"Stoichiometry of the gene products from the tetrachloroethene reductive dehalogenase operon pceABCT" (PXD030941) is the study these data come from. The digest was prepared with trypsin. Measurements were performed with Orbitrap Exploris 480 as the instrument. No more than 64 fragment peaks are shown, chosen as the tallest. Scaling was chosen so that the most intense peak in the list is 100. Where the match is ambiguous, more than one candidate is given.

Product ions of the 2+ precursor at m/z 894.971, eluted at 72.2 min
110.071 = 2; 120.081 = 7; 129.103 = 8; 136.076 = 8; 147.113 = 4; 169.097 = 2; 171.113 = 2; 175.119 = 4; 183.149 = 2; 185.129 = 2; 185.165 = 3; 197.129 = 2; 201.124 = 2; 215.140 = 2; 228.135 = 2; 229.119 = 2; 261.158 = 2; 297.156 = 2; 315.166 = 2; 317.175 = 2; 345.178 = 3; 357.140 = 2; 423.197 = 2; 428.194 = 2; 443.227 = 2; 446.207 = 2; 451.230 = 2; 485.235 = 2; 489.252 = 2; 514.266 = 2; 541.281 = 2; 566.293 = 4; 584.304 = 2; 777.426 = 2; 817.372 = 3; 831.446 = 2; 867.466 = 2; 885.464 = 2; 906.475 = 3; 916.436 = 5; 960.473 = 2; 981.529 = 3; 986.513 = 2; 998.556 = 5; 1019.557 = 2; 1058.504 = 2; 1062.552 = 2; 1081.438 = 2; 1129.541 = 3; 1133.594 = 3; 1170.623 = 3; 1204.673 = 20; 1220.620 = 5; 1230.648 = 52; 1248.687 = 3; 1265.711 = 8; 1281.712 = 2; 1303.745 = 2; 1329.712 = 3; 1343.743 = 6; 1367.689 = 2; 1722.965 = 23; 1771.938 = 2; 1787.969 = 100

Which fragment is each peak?
175.119: y1 +R | 777.426: y6 | 906.475: y7 +E | 1019.557: y8 +I | 1133.594: y9 +N | 1230.648: y10 +P | 1343.743: y11 +L | 315.166: b4 | 446.207: b5 +M | 297.156: b4-18 | 428.194: b5-18 | 541.281: b6-18 | 120.081: immonium F

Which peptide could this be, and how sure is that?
{"GGVTMLPNIEVVEQFR": 0.98}

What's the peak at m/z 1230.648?
The peak at m/z 1230.648 is assigned to y10, which represents the last 10 residues (PNIEVVEQFR), charge 1+.